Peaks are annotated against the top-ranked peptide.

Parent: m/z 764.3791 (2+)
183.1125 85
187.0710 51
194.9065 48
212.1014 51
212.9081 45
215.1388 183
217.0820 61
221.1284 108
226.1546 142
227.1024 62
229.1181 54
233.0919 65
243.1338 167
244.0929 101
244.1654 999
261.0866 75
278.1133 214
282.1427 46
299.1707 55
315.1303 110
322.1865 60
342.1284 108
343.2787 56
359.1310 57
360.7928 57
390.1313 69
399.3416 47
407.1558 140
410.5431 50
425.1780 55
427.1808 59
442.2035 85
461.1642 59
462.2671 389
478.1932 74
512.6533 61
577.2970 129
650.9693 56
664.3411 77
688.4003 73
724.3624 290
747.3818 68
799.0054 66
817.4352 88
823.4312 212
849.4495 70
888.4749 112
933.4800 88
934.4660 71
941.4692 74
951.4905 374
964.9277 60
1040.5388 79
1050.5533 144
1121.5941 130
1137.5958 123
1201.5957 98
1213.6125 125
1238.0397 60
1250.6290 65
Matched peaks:
462.2671  y4
577.2970  y5 +N(+0.98)
724.3624  y6 +F
823.4312  y7 +V
951.4905  y8 +Q
1050.5533  y9 +V
1121.5941  y10 +A
1250.6290  y11 +E
278.1133  b2 +YN
407.1558  b3 +E
478.1932  b4 +A
933.4800  y8-H2O
934.4660  y8-NH3
261.0866  b2-NH3
390.1313  b3-NH3
461.1642  b4-NH3
299.1707  int AVQ
315.1303  int NEA
Possible identities: {"YNEAVQVFN(+0.98)SSIR": "confident"}
PTMs: deamidation on N9
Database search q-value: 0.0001
From protein: LemA family protein (CT1790.1, Q4W537)
Taxon: Chlorobaculum tepidum
Precursor neutral mass: 1526.744 Da
Order not shown by the fragments: Y1-N2, S10-R13

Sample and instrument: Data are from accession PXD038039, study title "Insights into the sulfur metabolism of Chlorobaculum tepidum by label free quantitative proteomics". Source organism: Chlorobaculum tepidum TLS. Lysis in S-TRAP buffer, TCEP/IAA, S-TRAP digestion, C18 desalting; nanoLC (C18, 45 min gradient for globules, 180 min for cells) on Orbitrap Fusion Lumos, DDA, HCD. Experimental condition: material: whole cell lysate; time: 40 hours post incubation. The digesting enzyme was trypsin. These are HCD spectra.